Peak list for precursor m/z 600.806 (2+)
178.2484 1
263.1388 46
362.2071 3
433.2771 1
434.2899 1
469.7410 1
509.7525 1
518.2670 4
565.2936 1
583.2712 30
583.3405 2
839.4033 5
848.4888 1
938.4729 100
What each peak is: y(2) +PF (263.1388) | y(3) +V (362.2071) | b(7) (839.4033) | b(8) +V (938.4729) | b(8) 2+ (469.7410) | b(9) 2+ +P (518.2670) | b(9)-NH3 2+ (509.7525)
Potential peptides:
1. FRYGSDIVPF (confidence 90%)
Elemental formula: C58H81N13O15 | Calculated monoisotopic mass: 1199.5975 Da | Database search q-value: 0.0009

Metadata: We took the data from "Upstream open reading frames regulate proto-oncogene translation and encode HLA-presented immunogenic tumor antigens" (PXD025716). Organism: Homo sapiens. Conditions of this sample: material: CD34-enriched hematopoietic progenitor cells from mobilized blood; clinical group: benign (no hematological malignancy); extract: HLA class I peptides (W6/32 immunoaffinity); method: nano-LC-MS/MS, Orbitrap Fusion Lumos, CID, positive. Protease digestion: not performed. The spectra were recorded with CID fragmentation.